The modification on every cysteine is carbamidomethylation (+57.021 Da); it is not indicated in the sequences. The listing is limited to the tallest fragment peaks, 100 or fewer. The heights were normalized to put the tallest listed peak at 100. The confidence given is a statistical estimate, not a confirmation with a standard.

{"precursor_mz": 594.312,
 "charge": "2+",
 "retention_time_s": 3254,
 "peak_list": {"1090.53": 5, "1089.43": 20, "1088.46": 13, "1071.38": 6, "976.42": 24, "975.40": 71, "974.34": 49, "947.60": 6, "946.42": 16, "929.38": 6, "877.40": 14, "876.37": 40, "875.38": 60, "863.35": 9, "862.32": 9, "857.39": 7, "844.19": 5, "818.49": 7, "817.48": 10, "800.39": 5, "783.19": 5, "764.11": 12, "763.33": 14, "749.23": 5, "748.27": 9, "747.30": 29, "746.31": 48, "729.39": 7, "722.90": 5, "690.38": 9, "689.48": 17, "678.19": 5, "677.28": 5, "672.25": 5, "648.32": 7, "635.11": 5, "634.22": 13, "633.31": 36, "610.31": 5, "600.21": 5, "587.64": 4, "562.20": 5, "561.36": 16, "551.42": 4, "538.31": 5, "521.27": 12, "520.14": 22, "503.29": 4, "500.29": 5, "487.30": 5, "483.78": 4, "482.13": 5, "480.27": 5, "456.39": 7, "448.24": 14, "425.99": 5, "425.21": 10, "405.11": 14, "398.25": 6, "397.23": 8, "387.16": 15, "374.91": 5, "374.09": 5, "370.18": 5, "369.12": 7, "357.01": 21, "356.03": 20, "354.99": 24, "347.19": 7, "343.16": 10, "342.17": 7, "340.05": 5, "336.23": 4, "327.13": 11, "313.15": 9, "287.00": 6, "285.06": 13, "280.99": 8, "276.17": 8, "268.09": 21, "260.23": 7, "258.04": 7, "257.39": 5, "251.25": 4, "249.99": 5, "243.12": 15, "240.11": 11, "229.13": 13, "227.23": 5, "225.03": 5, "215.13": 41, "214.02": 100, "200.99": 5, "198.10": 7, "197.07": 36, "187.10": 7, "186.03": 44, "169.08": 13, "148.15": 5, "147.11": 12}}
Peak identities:
147.11: y1 +K
276.17: y2 +E
405.11: y3 +E
520.14: y4 +D
633.31: y5 +I
746.31: y6 +I
875.38: y7 +E
974.34: y8 +V
1088.46: y9 +N
214.02: b2 +VN
313.15: b3 +V
258.04: y2-18
387.16: y3-18
729.39: y6-17
857.39: y7-18
197.07: b2-17
425.21: b4-17
538.31: b5-17
186.03: a2
285.06: a3
634.22: y5+i
747.30: y6+i
876.37: y7+i
Leading candidate: VNVEIIDEEK
Confidence in the match: 99%
Alternative assignments: n/a
PTMs: none
Elemental formula: C51H86N12O20
Matched intensity: 44%
Cleavages seen: 9 of 9
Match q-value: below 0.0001

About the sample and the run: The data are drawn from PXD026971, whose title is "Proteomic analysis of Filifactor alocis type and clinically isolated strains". The sample was sourced from Filifactor alocis. Conditions of this sample: material: cells; medium: fastidious anaerobe agar; time: 3 days; extract: tryptic digest (PreOmics iST). Proteins were proteolysed with trypsin. Instrument used: Orbitrap Fusion. Fragmentation used: HCD. Low-resolution MS/MS; allow 0.5 m/z on fragment masses.